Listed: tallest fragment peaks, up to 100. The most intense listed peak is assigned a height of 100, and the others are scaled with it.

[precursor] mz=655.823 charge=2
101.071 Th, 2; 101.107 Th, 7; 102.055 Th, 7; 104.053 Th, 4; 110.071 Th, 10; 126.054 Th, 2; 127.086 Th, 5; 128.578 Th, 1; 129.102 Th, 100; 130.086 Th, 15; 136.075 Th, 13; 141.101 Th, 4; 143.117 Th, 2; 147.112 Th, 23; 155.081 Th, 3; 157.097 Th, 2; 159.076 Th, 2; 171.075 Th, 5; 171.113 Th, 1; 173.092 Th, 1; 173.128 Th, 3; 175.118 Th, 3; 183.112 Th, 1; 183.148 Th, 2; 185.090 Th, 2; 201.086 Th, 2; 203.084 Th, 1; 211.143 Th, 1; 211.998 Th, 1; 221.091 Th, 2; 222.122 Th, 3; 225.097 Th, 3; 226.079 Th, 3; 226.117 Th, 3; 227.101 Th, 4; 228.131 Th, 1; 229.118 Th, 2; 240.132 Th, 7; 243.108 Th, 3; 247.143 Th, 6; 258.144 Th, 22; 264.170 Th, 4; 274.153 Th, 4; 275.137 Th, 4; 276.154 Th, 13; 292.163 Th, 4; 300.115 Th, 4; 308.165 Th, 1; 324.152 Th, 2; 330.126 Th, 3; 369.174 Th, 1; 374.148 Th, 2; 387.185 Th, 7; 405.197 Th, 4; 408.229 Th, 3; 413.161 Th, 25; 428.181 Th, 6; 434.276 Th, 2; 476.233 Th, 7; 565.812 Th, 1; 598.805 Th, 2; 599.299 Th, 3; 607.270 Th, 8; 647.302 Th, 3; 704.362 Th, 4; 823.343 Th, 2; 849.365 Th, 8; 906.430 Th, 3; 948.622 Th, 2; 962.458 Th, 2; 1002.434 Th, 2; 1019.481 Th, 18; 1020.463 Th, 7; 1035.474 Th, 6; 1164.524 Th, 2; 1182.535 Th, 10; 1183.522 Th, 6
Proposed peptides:
- KYGLNQMAEEK, high, 99%
Cleavages seen: 9 of 10
From protein: Plasma membrane ATPase (DASC09_048750, A0AAV5QTI6)
Position in protein: 81-91
Peak assignments: 147.11 y1 | 276.15 y2 | 405.20 y3 | 476.23 y4 | 607.27 y5 | 849.37 y7 | 962.46 y8 | 1019.48 y9 | 1182.54 y10 | 292.16 b2 | 704.36 b6 | 906.43 b8 | 1035.47 b9 | 1164.52 b10 | 129.10 y1-H2O | 130.09 y1-NH3 | 258.14 y2-H2O | 387.19 y3-H2O | 1002.43 y9-NH3 | 274.15 b2-H2O | 275.14 b2-NH3 | 101.11 a1 | 264.17 a2 | 647.30 p-NH3^2+ | 143.12 internal GL-CO | 171.11 internal GL | 173.09 internal AE-CO | 201.09 internal AE | 203.08 internal MA | 221.09 internal YG | 228.13 internal LN | 243.11 internal NQ | 330.13 internal AEE | 374.15 internal NQM | 101.07 immonium Q | 102.06 immonium E | 104.05 immonium M | 136.08 immonium Y

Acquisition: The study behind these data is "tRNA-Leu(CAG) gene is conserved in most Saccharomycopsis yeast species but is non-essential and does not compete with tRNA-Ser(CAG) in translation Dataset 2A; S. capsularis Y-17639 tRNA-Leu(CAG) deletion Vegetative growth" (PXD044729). Sample origin: Saccharomycopsis capsularis. The sample: strain: NRRL Y-17639; genotype: tRNA-Leu(CAG) deletion; material: cells; medium: YPD agar; time: 3 days vegetative growth. Protein digestion was performed with trypsin. The instrument used was Q Exactive. Note that fragments of known charge are reported as if singly charged.